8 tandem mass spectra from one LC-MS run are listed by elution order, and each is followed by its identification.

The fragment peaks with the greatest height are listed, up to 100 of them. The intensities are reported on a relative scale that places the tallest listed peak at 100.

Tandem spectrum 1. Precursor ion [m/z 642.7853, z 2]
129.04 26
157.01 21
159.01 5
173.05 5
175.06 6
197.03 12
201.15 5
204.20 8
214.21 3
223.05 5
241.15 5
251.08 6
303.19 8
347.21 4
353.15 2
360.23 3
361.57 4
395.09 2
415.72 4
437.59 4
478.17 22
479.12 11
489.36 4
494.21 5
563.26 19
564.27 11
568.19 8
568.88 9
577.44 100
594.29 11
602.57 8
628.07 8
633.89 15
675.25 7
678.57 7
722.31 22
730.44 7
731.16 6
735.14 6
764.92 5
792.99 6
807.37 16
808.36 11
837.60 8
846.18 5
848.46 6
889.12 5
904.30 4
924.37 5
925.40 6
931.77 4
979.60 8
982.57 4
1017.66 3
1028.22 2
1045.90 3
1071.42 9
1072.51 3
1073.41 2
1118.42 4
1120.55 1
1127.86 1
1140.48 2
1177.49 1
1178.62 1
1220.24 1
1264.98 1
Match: GRFSDEDATRM
Probability correct: 0.99
Modifications: none | Error: -0.3 ppm | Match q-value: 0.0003 | Taxon: Mus musculus
Fragment assignments: 478.17 is y4, 722.31 is y6, 924.37 is y8, 1071.42 is y9, 214.21 is b2, 563.26 is b5, 807.37 is b7, 979.60 is b9, 197.03 is b2-NH3, 675.25 is b6-NH3, 1118.42 is b10-NH3, 633.89 is precursor-H2O++, 808.36 is b7 iso1, 1072.51 is y9 iso1

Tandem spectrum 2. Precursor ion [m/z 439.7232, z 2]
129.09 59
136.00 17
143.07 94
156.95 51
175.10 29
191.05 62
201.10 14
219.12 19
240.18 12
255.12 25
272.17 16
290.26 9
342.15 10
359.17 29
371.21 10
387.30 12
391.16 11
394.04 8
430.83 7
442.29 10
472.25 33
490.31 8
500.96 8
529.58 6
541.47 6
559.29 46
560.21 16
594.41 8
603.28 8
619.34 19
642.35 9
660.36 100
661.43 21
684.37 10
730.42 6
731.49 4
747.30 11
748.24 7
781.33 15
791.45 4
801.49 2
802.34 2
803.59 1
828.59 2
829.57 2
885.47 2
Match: SMTSLSPR
Probability correct: 0.99
Modifications: none | Error: -1.0 ppm | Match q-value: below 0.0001 | Taxon: Mus musculus
Fragment assignments: 175.10 is y1, 272.17 is y2, 359.17 is y3, 472.25 is y4, 559.29 is y5, 660.36 is y6, 791.45 is y7, 219.12 is b2, 255.12 is y2-NH3, 342.15 is y3-NH3, 642.35 is y6-H2O, 387.30 is y7-H2O++, 201.10 is b2-H2O, 191.05 is a2, 430.83 is precursor-H2O++, 560.21 is y5 iso1, 661.43 is y6 iso1

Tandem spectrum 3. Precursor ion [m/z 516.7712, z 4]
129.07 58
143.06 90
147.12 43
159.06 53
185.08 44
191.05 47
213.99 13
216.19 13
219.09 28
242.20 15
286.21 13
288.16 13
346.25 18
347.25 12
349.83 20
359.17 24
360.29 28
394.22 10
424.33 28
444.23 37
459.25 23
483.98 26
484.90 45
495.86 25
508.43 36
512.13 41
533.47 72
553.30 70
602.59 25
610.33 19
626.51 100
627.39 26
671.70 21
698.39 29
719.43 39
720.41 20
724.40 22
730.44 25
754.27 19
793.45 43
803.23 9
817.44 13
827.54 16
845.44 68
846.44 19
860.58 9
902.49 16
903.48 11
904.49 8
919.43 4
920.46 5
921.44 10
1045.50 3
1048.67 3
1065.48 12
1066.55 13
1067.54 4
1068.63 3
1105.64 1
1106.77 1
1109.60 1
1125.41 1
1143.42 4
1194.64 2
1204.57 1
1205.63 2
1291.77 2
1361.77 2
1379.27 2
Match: RGPLWNHEDVSSKNPSIK
Probability correct: 0.99
Modifications: none | Error: +0.4 ppm | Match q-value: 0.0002 | Taxon: Mus musculus
Fragment assignments: 147.12 is y1, 444.23 is y4, 860.58 is y8, 359.17 is y10+++, 213.99 is b2, 424.33 is b4, 610.33 is b5, 724.40 is b6, 495.86 is b8++, 1105.64 is b9, 553.30 is b9++, 1204.57 is b10, 1291.77 is b11, 754.27 is b13++, 242.20 is y2-H2O, 129.07 is a1 or y1-H2O, 602.59 is y11++ or b16+++, 159.06 is Imm-W

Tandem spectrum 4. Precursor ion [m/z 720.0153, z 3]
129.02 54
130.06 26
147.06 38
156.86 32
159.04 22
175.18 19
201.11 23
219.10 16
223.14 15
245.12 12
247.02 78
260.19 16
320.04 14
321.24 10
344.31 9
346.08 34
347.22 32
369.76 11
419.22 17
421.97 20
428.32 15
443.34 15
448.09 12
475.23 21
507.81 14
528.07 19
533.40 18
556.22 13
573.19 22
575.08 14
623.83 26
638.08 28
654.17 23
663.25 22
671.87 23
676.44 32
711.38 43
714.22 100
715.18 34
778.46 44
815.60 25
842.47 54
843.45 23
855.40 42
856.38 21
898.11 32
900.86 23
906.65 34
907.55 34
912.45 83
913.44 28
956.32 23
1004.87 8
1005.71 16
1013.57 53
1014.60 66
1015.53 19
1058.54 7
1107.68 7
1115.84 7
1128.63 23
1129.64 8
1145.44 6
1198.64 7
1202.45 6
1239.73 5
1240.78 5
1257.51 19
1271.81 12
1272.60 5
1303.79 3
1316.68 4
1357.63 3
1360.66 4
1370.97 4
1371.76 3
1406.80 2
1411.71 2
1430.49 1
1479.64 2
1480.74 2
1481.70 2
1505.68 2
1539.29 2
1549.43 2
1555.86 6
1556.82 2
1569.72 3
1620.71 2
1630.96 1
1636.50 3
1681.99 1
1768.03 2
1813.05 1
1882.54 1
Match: MDVEKGKIEDTGGSGGSYSIK
Probability correct: 0.99
Modifications: none | Error: -0.9 ppm | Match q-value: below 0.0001 | Taxon: Mus musculus
Fragment assignments: 147.06 is y1, 260.19 is y2, 347.22 is y3, 711.38 is y7, 855.40 is y9, 428.32 is y9++, 912.45 is y10, 1013.57 is y11, 1128.63 is y12, 1257.51 is y13, 1555.86 is y16, 778.46 is y16++, 842.47 is y17++, 956.32 is y19++, 638.08 is y19+++, 676.44 is y20+++, 247.02 is b2, 346.08 is b3, 475.23 is b4, 1145.44 is b10, 573.19 is b10++, 623.83 is b11++, 1303.79 is b12, 1360.66 is b13, 906.65 is b18++, 129.02 is y1-H2O, 1480.74 is y15-H2O, 671.87 is b13-H2O++, 219.10 is a2, 1620.71 is a17, 714.22 is precursor-H2O+++, 856.38 is y9 iso1, 913.44 is y10 iso1, 1129.64 is y12 iso1, 1481.70 is y15-H2O iso1, 1556.82 is y16 iso1

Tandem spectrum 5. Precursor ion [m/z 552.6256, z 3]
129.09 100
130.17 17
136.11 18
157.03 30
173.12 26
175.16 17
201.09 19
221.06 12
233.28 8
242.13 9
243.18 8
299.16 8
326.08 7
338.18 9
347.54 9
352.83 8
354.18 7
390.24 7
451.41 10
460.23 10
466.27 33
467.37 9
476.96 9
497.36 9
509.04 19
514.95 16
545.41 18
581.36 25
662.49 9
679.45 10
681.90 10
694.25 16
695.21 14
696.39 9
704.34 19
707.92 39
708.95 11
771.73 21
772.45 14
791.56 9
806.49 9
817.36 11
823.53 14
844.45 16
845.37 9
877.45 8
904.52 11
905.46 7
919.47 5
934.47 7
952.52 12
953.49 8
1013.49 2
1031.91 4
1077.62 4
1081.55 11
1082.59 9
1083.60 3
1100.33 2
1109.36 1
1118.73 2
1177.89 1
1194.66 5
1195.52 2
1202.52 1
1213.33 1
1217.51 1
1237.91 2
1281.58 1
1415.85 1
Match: IKGYLEEELDYRK
Probability correct: 0.99
Modifications: none | Error: -1.0 ppm | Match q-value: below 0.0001 | Taxon: Mus musculus
Fragment assignments: 466.27 is y3, 581.36 is y4, 823.53 is y6, 952.52 is y7, 476.96 is y7++, 1081.55 is y8, 1194.66 is y9, 679.45 is y10++, 707.92 is y11++, 771.73 is y12++, 514.95 is y12+++, 242.13 is b2, 299.16 is b3, 704.34 is b6, 352.83 is b6++, 129.09 is y1-H2O, 136.11 is Imm-Y, 467.37 is y3 iso1, 953.49 is y7 iso1, 1082.59 is y8 iso1, 1195.52 is y9 iso1

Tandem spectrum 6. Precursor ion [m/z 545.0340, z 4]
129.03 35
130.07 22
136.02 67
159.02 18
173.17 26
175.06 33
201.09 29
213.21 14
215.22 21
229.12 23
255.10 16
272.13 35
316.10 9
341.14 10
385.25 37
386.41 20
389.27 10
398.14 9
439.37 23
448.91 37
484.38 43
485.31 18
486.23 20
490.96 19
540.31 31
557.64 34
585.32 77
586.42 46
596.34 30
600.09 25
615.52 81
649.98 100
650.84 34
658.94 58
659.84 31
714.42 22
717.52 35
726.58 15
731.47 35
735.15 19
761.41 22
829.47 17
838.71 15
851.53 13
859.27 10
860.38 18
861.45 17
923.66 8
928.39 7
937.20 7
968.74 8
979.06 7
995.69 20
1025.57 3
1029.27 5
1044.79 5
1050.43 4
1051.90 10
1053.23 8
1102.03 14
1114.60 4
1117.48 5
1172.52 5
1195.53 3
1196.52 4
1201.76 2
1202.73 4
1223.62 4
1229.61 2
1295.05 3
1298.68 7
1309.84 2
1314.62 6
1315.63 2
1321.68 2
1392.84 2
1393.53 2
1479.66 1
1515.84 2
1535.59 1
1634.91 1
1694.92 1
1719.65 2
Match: MVVRGDHTFADSYITVLPR
Probability correct: 0.99
Modifications: none | Error: -1.4 ppm | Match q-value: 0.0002 | Taxon: Mus musculus
Fragment assignments: 175.06 is y1, 272.13 is y2, 385.25 is y3, 484.38 is y4, 585.32 is y5, 861.45 is y7, 1634.91 is y14, 486.23 is b4, 398.14 is b7++, 448.91 is b8++, 1114.60 is b10, 557.64 is b10++, 1229.61 is b11, 615.52 is b11++, 658.94 is b12++, 1479.66 is b13, 255.10 is y2-NH3, 1117.48 is y10-NH3, 389.27 is b7-H2O++, 1025.57 is b9-H2O, 1298.68 is b12-H2O, 731.47 is b13-H2O++, 649.98 is y17+++ or b12-H2O++, 838.71 is b15-H2O++ or b15-NH3++, 136.02 is Imm-Y, 485.31 is y4 iso1

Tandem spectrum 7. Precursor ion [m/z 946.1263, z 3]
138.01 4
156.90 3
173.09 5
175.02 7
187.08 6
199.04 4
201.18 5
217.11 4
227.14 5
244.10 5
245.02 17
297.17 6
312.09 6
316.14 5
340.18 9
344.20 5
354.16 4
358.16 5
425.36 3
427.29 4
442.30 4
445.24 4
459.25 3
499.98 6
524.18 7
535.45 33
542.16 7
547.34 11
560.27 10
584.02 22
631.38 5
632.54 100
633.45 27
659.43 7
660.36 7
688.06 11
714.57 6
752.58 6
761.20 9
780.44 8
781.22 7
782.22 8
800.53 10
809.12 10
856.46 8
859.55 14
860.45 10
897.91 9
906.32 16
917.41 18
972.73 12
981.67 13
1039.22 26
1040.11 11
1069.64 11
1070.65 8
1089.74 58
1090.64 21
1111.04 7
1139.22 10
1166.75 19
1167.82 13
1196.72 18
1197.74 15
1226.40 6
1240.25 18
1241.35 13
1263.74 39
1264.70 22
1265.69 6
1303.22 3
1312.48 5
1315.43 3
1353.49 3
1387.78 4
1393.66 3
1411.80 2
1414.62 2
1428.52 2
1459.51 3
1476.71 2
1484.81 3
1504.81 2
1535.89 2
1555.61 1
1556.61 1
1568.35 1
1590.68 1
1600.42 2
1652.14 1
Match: EDLSDVTDEDTGPAQPPPPSKLPGAFR
Probability correct: 0.99
Modifications: none | Error: +0.3 ppm | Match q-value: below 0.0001 | Taxon: Mus musculus
Fragment assignments: 175.02 is y1, 547.34 is y5, 660.36 is y6, 1069.64 is y10, 535.45 is y10++, 1166.75 is y11, 584.02 is y11++, 1263.74 is y12, 632.54 is y12++, 780.44 is y15++, 809.12 is y16++, 859.55 is y17++, 917.41 is y18++, 1039.22 is y20++, 1089.74 is y21++, 1139.22 is y22++, 1196.72 is y23++, 1240.25 is y24++, 245.02 is b2, 358.16 is b3, 445.24 is b4, 560.27 is b5, 659.43 is b6, 227.14 is b2-H2O, 340.18 is b3-H2O, 427.29 is b4-H2O, 542.16 is b5-H2O, 217.11 is a2, 688.06 is b13++ or y13-NH3++, 981.67 is y19++ or b19++, 1070.65 is y10 iso1, 1167.82 is y11 iso1, 1264.70 is y12 iso1

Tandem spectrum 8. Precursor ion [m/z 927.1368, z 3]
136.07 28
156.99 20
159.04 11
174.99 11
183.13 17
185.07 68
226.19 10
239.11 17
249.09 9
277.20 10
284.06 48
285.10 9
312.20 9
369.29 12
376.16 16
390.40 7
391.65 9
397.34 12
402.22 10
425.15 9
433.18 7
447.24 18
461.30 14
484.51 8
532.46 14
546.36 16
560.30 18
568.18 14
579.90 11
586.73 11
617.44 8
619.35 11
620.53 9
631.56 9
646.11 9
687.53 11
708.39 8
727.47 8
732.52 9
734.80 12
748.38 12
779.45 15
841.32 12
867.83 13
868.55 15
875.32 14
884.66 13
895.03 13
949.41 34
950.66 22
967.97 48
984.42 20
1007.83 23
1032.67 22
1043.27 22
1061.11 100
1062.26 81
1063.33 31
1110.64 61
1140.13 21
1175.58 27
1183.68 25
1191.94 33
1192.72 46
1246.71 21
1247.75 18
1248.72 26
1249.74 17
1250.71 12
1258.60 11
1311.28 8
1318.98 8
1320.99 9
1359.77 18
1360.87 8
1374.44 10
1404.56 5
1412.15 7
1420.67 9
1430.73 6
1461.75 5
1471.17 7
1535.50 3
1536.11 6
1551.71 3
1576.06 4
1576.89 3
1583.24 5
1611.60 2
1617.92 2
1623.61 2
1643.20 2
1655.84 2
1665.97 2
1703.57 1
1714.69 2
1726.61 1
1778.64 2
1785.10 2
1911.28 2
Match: IAVLYVGEGQSSSELAILSNEHGSYR
Probability correct: 0.99
Modifications: none | Error: +2.2 ppm | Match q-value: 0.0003 | Taxon: Mus musculus
Fragment assignments: 174.99 is y1, 425.15 is y3, 619.35 is y5, 748.38 is y6, 949.41 is y8, 1175.58 is y10, 1246.71 is y11, 1359.77 is y12, 875.32 is y16++, 967.97 is y18++, 1032.67 is y19++, 1061.11 is y20++, 1110.64 is y21++, 1191.94 is y22++, 1248.72 is y23++, 185.07 is b2, 284.06 is b3, 397.34 is b4, 560.30 is b5, 1420.67 is b14, 779.45 is y14-H2O++, 950.66 is b19-H2O++, 369.29 is a4, 156.99 is y1-H2O or a2, 646.11 is b13++ or y18+++, 136.07 is Imm-Y, 1247.75 is y11 iso1, 1360.87 is y12 iso1

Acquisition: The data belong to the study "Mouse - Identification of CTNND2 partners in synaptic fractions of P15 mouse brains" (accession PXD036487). Source species: Mus musculus. Brain subcellular fractionation gave CHAPS-solubilised synaptic membranes; co-IP used anti-CTNND2 or IgG cross-linked to protein G magnetic beads; on-bead trypsin/LysC digestion; C18 StageTip desalting; LC-MS/MS on an Orbitrap Fusion. Sample conditions: strain: Swiss; material: brain synaptic membrane fraction; time: postnatal day 15. Proteolytic enzyme: trypsin. For these measurements the instrument was Orbitrap Fusion and fragmentation was done by HCD. Fragment tolerance: 0.5 m/z.